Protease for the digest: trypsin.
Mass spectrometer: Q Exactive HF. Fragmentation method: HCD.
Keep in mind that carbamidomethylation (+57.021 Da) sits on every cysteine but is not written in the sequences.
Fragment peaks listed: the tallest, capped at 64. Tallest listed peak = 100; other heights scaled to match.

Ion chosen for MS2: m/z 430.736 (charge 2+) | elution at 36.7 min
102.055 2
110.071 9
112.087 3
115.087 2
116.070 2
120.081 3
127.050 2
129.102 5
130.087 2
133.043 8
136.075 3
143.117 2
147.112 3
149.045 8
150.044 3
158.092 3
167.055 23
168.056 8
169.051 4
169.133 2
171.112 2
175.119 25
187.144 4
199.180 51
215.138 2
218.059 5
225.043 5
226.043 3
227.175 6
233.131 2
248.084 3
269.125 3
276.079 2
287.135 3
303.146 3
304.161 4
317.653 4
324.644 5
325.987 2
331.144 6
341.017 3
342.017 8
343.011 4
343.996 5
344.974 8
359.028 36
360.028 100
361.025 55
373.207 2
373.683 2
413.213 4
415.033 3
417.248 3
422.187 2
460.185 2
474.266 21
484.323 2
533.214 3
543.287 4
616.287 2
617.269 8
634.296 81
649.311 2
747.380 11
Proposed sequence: LICGIER
Estimated confidence: 0.99
Could also be: n/a
Explained intensity: 40%
Neutral mass: 859.457 Da
Order taken from the database: none
Ion assignments:
| m/z | ion |
|---|---|
| 634.30 | y5 |
| 199.18 | a2 |
| 175.12 | y1 |
| 474.27 | y4 |
| 747.38 | y6 |
| 133.04 | immonium C(cam) |
| 617.27 | y5-NH3 |
| 331.14 | ICG internal |
| 227.18 | b2 |
| 304.16 | y2 |
| 317.65 | y5++ |
| 158.09 | y1-NH3 |
| 287.14 | y2-NH3 |
| 417.25 | y3 |
| 112.09 | immonium R-NH3 |
| 460.19 | CGIE internal |
| 616.29 | y5-H2O |
| 102.06 | immonium E |